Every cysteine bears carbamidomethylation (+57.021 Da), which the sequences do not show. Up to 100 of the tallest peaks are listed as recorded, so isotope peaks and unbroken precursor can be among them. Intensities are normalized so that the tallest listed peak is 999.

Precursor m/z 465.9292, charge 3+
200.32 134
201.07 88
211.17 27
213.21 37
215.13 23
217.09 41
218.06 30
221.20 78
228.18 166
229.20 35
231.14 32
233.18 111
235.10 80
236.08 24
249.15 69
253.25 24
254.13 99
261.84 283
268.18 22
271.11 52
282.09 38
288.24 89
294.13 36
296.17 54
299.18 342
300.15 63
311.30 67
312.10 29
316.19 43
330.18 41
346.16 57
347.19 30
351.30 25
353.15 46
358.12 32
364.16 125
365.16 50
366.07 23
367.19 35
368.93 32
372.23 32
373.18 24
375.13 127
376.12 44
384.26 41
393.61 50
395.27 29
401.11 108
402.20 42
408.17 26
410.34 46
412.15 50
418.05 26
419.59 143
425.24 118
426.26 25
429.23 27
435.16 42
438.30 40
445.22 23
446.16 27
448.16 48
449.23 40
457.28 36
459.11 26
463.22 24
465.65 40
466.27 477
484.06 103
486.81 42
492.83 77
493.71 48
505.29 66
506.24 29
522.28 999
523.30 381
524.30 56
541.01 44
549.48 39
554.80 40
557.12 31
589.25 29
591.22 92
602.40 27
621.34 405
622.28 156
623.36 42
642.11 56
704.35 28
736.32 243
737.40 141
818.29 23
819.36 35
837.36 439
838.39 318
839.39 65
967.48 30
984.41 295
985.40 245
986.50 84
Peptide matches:
1. IANLFTDVPHLR [very high]
Chemical formula: C64H102N18O17 | Calculated mass: 1394.7670 Da | Error: -0.9 ppm | Intensity explained: 45% | Cleavages seen: 8 of 11 | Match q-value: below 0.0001 | Protein's organism: Bacillus subtilis | Order taken from the database: I1-N3, L11-R12
Peaks accounted for: 261.84 is y4²⁺, 288.24 is y2, 299.18 is b3, 412.15 is b4, 419.59 is y7²⁺, 425.24 is y3, 426.26 is y3 M+1, 522.28 is y4, 523.30 is y4 M+1, 621.34 is y5, 622.28 is y5 M+1, 736.32 is y6, 737.40 is y6 M+1, 837.36 is y7, 984.41 is y8

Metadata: Species: Bacillus subtilis subsp. subtilis NCIB 3610 = ATCC 6051 = DSM 10. The sample: strain: NCIB 3610; material: pellicle biofilm cells; time: 32 h. The peptides result from digestion with trypsin. MS/MS fragmentation: HCD. Expect fragment mass errors of up to 0.5 m/z.